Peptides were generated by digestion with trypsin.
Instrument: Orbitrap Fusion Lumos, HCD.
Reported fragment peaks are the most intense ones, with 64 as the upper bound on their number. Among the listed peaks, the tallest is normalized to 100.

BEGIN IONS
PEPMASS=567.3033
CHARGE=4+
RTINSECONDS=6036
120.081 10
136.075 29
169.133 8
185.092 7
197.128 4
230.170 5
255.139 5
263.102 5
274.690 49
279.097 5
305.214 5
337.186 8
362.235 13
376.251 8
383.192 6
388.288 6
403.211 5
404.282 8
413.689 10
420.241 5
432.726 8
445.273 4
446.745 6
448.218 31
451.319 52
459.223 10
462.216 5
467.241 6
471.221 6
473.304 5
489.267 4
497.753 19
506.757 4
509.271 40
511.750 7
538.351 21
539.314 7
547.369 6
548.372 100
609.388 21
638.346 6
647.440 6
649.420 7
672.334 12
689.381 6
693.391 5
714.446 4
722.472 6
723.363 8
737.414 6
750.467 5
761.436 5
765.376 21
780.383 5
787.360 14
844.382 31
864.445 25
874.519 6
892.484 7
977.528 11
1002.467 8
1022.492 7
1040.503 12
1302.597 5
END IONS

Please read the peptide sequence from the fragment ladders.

The precursor ion (m/z 567.3033, charge 4+) has a neutral mass of 2265.184 Da.

From a start of water plus a proton (19.018), the y ions read from the C-terminal end:
y1 451.319: +432.301 = K(+304.21)
y2 548.372: +97.053 = P
y3 649.420: +101.048 = T
y4 750.467: +101.047 = T
Delta (MH+ - last y): 1515.72 = an open gap

b series, N-terminal residue first, counted from a proton (1.007):
b1 362.235: +361.228 = G with the terminal +304.21
b2 509.271: +147.036 = M(+15.99)
b3 672.334: +163.063 = Y
b4 787.360: +115.026 = D
b5 844.382: +57.022 = G
b7 1040.503: +196.121 = perhaps P + V (order unknown)
b9 1302.597: +262.094 = perhaps D + F, or M + M (order unknown)

Between the cleavages of b 1302.597 and y 750.467, by the precursor mass: 214.13 = perhaps L/I + T (order unknown)

Together the steps give [TMTpro]-GM[Oxidation]YDG[gap 196.121][gap 262.094][gap 214.13]TTPK[TMTpro], with each open stretch written as its mass.

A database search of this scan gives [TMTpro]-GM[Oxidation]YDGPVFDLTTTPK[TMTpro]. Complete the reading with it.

Gap 196.121 -> PV (196.121)
Gap 262.094 -> FD (262.095)
Gap 214.13 -> LT (214.132)
Whole peptide: calculated 2265.185 Da, measured 2265.184.

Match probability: 99%
Interpreted peaks: y1 (451.32) | y2 (548.37) | y2++ (274.69) | y3 (649.42) | y4 (750.47) | b1 (362.24) | b2 (509.27) | b3 (672.33) | b4 (787.36) | b5 (844.38) | b7 (1040.50) | b9 (1302.60) | b2-CH4SO (445.27) | b4-CH4SO (723.36) | b5-CH4SO (780.38) | b7-H2O (1022.49) | internal PV-CO (169.13) | internal PV (197.13) | internal FD (263.10) | internal YD (279.10) | internal PVFD (459.22) | imm F (120.08) | imm Y (136.08) | cleaved tag (305.21)
Probably mixed in: [TMTpro]-AEMEVLLASK[TMTpro]/3 at m/z 567.00, with y2 (538.35) | y3 (609.39) | y4 (722.47) | b4 (765.38) | b5 (864.45) | b6 (977.53)